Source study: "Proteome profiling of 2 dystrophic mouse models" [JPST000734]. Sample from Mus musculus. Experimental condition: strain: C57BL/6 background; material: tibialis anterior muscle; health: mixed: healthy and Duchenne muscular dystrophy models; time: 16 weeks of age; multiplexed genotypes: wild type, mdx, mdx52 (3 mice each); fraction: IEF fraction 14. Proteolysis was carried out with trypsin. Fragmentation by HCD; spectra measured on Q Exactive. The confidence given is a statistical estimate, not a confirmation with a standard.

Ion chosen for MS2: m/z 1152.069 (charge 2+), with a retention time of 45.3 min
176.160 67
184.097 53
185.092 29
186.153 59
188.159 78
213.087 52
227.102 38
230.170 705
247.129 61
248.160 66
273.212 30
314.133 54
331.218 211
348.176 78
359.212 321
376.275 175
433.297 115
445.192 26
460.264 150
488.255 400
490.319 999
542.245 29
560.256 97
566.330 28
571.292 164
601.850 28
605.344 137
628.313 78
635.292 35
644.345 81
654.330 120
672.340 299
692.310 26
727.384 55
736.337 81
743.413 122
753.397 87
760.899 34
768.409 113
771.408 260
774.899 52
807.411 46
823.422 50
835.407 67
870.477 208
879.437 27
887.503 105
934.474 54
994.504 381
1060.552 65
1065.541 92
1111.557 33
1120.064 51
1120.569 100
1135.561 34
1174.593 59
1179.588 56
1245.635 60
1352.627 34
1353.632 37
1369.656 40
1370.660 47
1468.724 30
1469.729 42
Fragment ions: 376.275: y(1) +K(tmt), 433.297: y(2) +G, 490.319: y(3) +G, 605.344: y(4) +D, 768.409: y(5) +Y, 994.504: y(7) +PE, 1065.541: y(8) +A, 1179.588: y(9) +N, 1369.656: y(10) +W(kyn), 1468.724: y(11) +V, 359.212: b(1) +(tmt)-E, 488.255: b(2) +E, 635.292: b(3) +M(ox), 736.337: b(4) +T, 835.407: b(5) +V, 934.474: b(6) +V, 879.437: y(6)-H2O, 1352.627: y(10)-NH3, 571.292: b(3)-CH4SO, 672.340: b(4)-CH4SO, 771.408: b(5)-CH4SO, 870.477: b(6)-CH4SO, 1060.552: b(7)-CH4SO, 1174.593: b(8)-CH4SO, 1245.635: b(9)-CH4SO, 331.218: a(1), 460.264: a(2), 807.411: a(5), 1120.064: precursor-CH4SO++, 227.102: internal PE, 230.170: whole tag, 1120.569: precursor-CH4SO++ iso1, 1353.632: y(10)-NH3 iso1, 1370.660: y(10) iso1, 1469.729: y(11) iso1
Plausible peptides:
#1 (tmt)-EEM(ox)TVVW(kyn)NAPEYDGGK(tmt) (90%)
Mods: a TMT 6/10/11-plex tag on the N-terminus, oxidation on M3, oxidation to kynurenine on W7 and a TMT 6/10/11-plex tag on K16 | Chemical formula: C95[13C]8H157N21[15N]2O34S | Intensity explained: 77% | Bonds covered: 14 of 15 | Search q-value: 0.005 | From protein: Titin (Ttn, A2ASS6) | Location: 20199-20214